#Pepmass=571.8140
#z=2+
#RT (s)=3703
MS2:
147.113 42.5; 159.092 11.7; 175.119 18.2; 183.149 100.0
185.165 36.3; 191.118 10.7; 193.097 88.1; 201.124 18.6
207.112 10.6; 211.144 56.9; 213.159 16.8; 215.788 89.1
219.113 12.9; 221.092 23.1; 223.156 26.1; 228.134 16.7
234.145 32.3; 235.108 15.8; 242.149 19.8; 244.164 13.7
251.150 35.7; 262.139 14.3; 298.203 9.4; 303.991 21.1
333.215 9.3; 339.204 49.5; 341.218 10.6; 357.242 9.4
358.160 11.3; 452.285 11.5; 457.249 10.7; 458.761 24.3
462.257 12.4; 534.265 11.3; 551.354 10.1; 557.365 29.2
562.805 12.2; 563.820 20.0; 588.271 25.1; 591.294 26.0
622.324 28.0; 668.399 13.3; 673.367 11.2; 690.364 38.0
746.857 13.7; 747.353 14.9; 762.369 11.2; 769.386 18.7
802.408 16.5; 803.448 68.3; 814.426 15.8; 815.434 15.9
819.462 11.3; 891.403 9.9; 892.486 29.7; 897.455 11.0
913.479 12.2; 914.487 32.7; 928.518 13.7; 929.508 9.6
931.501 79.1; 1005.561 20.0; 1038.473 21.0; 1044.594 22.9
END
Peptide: HLEELFQVK
Certainty: 90%
Also possible: none
Precursor error: +0.3 ppm; Matched intensity: 14%; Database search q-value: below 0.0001; Species: Bos taurus; Precursor neutral mass: 1141.613 Da
Annotation: 147.113 [y1], 892.486 [y7], 1005.561 [y8], 251.150 [b2], 622.324 [b5], 769.386 [b6], 897.455 [b7], 223.156 [a2], 562.805 [precursor-H2O²⁺]

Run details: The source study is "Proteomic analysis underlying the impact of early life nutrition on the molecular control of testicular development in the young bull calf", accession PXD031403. This one is from Bos taurus. The sample was digested using trypsin. Measured on Q Exactive (HCD).